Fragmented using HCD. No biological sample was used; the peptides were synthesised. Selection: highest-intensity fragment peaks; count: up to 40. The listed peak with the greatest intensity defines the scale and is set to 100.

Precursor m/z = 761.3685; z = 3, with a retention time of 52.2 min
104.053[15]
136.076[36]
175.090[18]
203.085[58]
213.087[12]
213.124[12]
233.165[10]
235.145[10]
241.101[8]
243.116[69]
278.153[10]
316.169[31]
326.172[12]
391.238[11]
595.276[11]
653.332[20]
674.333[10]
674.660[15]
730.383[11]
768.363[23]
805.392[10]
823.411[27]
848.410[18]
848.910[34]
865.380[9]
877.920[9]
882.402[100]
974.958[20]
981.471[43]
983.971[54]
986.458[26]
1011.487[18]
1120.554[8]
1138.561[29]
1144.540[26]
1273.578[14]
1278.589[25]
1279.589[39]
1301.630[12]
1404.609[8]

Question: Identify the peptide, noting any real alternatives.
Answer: MALPPSPLAMEYVNDFDLMK
Match confidence: 99%

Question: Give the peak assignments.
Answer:
104.053,immonium M
136.076,immonium Y
175.090,a2
203.085,b2
278.153,y2
316.169,b3
391.238,y3
653.332,y5
768.363,y6
865.380,y7-NH3
877.920,y15-H2O++
882.402,y7
974.958,y17-H2O++
981.471,y8
983.971,y17++
1120.554,b11-H2O
1138.561,b11
1144.540,y9
1273.578,y10
1301.630,b12
1404.609,y11

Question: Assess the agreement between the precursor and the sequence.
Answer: The m/z should be 761.3684 in theory, so the error is +0.2 ppm.

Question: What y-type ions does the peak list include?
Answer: y2, y3, y5, y6, y7, y8, y9, y10, y11 and y17.

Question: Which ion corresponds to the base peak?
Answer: That peak, m/z 882.402, is y7: the last 7 residues (NDFDLMK), charge 1+.

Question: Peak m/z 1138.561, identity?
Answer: Assignment for m/z 1138.561: b11, i.e. the first 11 residues (MALPPSPLAME), charge 1+.